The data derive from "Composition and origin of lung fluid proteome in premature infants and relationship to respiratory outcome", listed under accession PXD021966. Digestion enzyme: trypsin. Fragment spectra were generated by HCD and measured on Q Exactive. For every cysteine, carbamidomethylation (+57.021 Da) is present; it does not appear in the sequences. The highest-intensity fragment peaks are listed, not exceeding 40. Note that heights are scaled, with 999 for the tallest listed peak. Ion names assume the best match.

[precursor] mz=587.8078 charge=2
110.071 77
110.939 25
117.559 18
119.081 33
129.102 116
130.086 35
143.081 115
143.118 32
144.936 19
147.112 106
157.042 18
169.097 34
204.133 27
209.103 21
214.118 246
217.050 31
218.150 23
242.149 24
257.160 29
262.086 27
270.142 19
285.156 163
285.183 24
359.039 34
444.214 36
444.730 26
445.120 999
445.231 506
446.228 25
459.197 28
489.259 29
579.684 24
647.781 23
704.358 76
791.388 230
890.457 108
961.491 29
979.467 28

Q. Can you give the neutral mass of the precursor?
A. 1173.601 Da. Working: subtract the proton mass 1.00728 from the m/z, then multiply by 2.

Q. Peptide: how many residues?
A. Peptide length = 14 residues.

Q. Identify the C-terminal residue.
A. Lysine, i.e. K.

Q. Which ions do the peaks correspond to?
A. y1-H2O 129.102, y1-NH3 130.086, b2 143.081, y1 147.112, b3 214.118, y2 218.150, int AAV 242.149, a4 257.160, b4 285.156, y8 704.358, y9 791.388, y10 890.457, y11 961.491

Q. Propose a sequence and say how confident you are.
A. AAAAVSGSAAAEAK
Match probability: 99%

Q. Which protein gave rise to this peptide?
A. Attractin (ATRN, O75882), residues 86 to 99.

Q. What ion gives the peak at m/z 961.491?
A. Ion: y11. m/z: 961.491. Corresponds to the last 11 residues (AVSGSAAAEAK), charge 1+.

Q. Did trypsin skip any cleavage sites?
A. Missed cleavages: none.

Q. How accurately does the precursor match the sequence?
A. The calculated m/z is 587.8068, so the error is +1.8 ppm.